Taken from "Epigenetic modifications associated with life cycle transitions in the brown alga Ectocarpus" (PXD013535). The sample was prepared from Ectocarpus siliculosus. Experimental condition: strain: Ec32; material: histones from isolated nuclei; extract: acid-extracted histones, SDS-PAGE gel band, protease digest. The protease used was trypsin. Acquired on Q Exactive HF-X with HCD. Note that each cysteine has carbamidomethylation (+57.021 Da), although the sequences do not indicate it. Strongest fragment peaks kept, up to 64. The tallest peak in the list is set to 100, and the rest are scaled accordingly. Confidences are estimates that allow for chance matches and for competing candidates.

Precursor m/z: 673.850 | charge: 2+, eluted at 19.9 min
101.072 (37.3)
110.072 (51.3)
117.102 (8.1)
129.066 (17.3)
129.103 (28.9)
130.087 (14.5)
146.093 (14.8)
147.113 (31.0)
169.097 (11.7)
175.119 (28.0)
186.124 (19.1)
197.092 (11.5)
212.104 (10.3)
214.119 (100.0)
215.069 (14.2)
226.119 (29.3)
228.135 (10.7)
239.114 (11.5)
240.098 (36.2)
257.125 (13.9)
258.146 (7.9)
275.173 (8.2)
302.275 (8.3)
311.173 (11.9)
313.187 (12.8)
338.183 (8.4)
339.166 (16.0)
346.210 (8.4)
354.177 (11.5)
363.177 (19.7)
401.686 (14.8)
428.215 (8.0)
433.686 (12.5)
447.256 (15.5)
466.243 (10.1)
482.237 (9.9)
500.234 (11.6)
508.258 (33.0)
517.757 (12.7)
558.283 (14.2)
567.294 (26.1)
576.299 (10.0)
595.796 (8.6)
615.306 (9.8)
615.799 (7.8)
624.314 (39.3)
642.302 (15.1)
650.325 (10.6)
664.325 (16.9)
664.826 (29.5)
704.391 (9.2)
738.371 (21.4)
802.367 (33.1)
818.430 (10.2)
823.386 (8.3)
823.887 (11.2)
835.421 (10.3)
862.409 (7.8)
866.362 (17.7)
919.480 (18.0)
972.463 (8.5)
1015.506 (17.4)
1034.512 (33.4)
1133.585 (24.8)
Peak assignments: {"147.113": "y1", "275.173": "y2", "346.210": "y3", "447.256": "y4", "576.299": "y5", "704.391": "y6", "818.430": "y7", "919.480": "y8", "1034.512": "y9", "517.757": "y9^2", "1133.585": "y10", "567.294": "y10^2", "624.314": "y11^2", "214.119": "b2", "313.187": "b3", "428.215": "b4", "129.103": "y1-H2O", "130.087": "y1-NH3", "258.146": "y2-NH3", "558.283": "y5-H2O", "615.306": "y11-H2O^2", "615.799": "y11-NH3^2", "197.092": "b2-NH3", "186.124": "a2", "101.072": "imm(Q)"}
Best hit: VNVDTNKETAQK
Confidence in the match: confident
Modified residues: none
Theoretical neutral mass: 1345.6838 Da
Intensity explained: 45%
Bond coverage: 11 of 11
Source protein: Thioredoxin domain-containing protein (Esi_0118_0045, D7FI80)
Protein positions: 191-202
Observed mass: 1345.685 Da